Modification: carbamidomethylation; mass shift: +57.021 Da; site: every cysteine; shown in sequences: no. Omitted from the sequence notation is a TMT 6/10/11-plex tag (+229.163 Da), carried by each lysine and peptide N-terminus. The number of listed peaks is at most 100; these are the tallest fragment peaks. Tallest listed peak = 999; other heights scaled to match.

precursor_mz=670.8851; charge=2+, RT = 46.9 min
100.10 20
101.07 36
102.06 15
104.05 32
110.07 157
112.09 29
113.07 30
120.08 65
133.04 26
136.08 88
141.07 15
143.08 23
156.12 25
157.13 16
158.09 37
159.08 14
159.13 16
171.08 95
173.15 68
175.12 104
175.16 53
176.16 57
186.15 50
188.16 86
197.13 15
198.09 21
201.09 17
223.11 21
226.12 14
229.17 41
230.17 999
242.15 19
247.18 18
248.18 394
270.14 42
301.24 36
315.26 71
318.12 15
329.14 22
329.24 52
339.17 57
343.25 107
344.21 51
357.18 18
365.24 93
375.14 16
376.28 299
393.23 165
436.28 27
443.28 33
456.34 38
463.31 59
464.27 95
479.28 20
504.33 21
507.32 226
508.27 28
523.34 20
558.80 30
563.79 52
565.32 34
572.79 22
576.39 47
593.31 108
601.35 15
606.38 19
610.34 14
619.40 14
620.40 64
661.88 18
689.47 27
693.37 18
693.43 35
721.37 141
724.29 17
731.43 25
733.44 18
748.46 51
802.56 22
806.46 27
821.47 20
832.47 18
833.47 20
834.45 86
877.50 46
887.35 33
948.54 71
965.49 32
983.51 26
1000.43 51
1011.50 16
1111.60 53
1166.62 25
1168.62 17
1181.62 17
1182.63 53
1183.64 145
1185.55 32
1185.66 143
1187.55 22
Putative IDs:
* YAEQIMK	near certain, 99%
Modifications: only the fixed ones; Chemical formula: C55[13C]8H103N11[15N]2O16S; Calculated mass: 1339.7576 Da; Matched intensity: 46%; Cleavages seen: 6 of 6; Protein's organism: Oreochromis niloticus
Marked peaks: 376.28 y1 | 507.32 y2 | 620.40 y3 | 748.46 y4 | 877.50 y5 | 948.54 y6 | 393.23 b1 | 464.27 b2 | 593.31 b3 | 721.37 b4 | 834.45 b5 | 965.49 b6 | 731.43 y4-NH3 | 365.24 a1 | 436.28 a2 | 565.32 a3 | 693.37 a4 | 806.46 a5 | 661.88 p-H2O 2+ | 329.14 int. AEQ | 101.07 imm(Q) | 102.06 imm(E) | 104.05 imm(M) | 136.08 imm(Y) | 230.17 cleaved tag

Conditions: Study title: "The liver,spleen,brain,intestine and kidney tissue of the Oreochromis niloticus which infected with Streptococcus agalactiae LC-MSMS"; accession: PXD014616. Taxon: Oreochromis niloticus niloticus. Nile tilapia were infected with a virulent Streptococcus agalactiae strain (HN016) or its attenuated passage-derived strain (YM001), alongside uninfected controls, to study how the pathogen causes acute meningitis. Host tissues were analysed by TMT-labelled quantitative proteomics with high-pH peptide fractionation. Experimental condition: fraction: 10. Proteins were cut into peptides with trypsin. Acquisition details: instrument Q Exactive, fragmentation HCD.